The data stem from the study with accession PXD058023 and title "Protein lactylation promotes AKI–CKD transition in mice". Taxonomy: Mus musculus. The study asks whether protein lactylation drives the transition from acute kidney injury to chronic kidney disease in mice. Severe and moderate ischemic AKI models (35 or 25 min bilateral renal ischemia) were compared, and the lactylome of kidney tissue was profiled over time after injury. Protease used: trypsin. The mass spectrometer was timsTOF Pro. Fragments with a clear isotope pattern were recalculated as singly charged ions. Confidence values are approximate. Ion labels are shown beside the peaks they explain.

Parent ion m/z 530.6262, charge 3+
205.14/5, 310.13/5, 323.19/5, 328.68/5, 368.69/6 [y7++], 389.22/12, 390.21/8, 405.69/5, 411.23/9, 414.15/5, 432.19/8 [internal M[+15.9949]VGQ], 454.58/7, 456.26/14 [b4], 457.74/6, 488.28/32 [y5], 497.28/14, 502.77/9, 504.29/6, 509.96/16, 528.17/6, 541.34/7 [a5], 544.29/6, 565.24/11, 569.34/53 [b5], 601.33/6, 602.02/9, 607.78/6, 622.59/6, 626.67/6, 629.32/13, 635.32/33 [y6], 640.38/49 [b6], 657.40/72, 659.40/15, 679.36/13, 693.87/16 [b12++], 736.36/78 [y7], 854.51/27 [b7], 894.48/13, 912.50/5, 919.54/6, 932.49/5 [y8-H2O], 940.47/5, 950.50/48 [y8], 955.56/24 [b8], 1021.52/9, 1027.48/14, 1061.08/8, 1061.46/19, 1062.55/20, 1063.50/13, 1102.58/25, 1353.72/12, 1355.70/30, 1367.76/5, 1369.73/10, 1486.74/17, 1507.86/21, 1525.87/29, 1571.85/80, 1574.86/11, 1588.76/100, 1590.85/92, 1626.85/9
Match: RAEVLAK[+86.0368]TM[+15.9949]VGQGK (0.90)
Calculated mass: 1588.8607 Da
Error: -2.5 ppm
Matched intensity: 32%
Bond coverage: 7 of 13
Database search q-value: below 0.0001
Protein's organism: Mus musculus
Observed mass: 1588.857 Da